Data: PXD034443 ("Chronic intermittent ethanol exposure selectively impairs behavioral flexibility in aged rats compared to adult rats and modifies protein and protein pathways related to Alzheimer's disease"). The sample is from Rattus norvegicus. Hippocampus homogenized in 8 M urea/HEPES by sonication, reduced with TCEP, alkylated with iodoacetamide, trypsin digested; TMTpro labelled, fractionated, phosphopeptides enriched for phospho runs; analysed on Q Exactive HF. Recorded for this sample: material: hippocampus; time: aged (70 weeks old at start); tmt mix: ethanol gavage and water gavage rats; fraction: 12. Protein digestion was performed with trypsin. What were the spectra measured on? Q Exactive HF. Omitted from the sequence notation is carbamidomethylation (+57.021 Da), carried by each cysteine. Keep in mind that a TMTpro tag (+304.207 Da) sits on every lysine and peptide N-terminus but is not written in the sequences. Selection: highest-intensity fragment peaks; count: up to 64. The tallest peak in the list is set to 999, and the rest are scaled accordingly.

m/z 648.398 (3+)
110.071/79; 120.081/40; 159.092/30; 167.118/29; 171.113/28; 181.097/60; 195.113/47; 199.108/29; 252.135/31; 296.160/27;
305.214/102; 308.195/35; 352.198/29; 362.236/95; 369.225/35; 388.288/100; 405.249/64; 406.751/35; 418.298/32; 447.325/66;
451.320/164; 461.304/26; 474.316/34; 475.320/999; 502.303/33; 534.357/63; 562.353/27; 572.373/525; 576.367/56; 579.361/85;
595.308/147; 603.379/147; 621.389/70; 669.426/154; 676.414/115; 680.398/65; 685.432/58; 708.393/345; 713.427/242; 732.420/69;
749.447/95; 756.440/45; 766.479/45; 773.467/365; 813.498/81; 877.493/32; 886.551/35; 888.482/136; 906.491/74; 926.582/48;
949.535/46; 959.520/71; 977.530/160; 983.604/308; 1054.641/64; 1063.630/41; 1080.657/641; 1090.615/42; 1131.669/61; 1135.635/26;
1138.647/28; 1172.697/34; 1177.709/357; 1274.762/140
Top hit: GLPPPPPPLPPPLPPR, probability 0.99
Theoretical neutral mass: 1942.1729 Da
Share of listed intensity explained: 59%
Backbone bonds with an ion: 12 of 15
From protein: E3 ubiquitin-protein ligase (Dtx3, A0A0G2JYQ5)
Protein positions: 137-152
Observed mass: 1942.172 Da
Stretches of unproven order: P12-L13, P14-R16
Peak identities:
- internal PP-CO, 167.12
- internal PP, 195.11
- intact tag, 305.21
- internal LPP, 308.20
- y3-NH3, 352.20
- b1, 362.24
- y3, 369.23
- internal LPPP, 405.25
- a2, 447.33
- b2, 475.32
- internal PPPPL, 502.30
- b3, 572.37
- y5, 579.36
- b4, 669.43
- y6, 676.41
- y7-NH3, 756.44
- b5, 766.48
- y7, 773.47
- y8, 886.55
- y9, 983.60
- y10-NH3, 1063.63
- y10, 1080.66
- y11, 1177.71
- y12, 1274.76